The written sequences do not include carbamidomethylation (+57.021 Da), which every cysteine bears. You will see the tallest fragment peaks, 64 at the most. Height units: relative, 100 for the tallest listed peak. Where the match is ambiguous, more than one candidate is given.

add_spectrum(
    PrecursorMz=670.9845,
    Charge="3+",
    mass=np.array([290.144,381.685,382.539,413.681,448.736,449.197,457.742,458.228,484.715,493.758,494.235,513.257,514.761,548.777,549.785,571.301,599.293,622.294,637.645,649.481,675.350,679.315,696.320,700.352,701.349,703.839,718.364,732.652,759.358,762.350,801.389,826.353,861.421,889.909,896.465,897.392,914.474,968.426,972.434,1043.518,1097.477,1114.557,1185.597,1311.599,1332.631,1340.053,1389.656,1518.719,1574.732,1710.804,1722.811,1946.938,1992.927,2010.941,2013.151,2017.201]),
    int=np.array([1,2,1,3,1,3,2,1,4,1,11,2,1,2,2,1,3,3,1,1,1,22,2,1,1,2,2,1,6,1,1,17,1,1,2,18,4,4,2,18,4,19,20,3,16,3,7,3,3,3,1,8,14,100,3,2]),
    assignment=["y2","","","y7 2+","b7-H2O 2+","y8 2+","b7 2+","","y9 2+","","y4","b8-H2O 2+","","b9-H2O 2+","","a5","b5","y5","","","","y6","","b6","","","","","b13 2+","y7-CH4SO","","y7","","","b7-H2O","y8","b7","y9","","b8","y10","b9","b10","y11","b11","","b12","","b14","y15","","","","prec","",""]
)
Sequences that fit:
1) YHGQLTK(+86.04)EAAM(+15.99)GQGFDR, 0.90
Modified residues: hydroxyisobutyrylation on K7 and oxidation on M11
Formula: C86H131N25O29S
Calculated monoisotopic mass: 2009.9265 Da
Precursor error: +2.6 ppm
Matched intensity: 84%
Source protein: Carnitine O-palmitoyltransferase 2, mitochondrial (Cpt2, P52825)
Position in protein: 538-554
Species: Mus musculus
Neutral mass: 2009.932 Da

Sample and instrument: Source species: Mus musculus. Conditions of this sample: material: kidney. The peptides come from proteins digested with trypsin. MS instrument: timsTOF Pro. Multiply charged fragments may be listed at their singly charged m/z, since the data were charge-deconvoluted.